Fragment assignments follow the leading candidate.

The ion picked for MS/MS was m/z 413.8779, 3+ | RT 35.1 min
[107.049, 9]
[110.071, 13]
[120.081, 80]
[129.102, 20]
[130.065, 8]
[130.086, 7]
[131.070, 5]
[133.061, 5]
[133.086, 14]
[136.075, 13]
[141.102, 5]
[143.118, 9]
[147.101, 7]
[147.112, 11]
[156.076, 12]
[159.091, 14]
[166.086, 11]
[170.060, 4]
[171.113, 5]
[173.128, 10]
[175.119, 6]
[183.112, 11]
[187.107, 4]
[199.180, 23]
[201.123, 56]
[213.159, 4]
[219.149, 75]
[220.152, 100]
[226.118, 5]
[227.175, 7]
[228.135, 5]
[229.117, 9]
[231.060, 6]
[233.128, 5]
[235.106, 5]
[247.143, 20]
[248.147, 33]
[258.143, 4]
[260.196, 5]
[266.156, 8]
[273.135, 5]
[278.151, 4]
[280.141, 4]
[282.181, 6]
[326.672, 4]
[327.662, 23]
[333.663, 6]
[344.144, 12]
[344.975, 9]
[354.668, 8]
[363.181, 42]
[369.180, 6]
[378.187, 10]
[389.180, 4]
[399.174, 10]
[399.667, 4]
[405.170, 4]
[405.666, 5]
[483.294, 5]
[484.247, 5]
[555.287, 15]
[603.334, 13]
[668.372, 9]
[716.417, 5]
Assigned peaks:
- y1 +K, 147.112
- y4 +AHE, 484.247
- y5 +A, 555.287
- y6 +L, 668.372
- b2 +DL, 229.117
- b3 +D, 344.144
- y1-H2O, 129.102
- y1-NH3, 130.086
- y2-H2O, 258.143
- a2, 201.123
- imm(H), 110.071
First choice: DLDDLLAAHEK 99%
Theoretical neutral mass: 1238.6143 Da
Share of listed intensity explained: 18%
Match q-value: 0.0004

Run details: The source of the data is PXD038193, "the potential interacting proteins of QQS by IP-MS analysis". Sample source (organism): Arabidopsis thaliana. Proteins were cut into peptides with trypsin. Instrument: LTQ, HCD.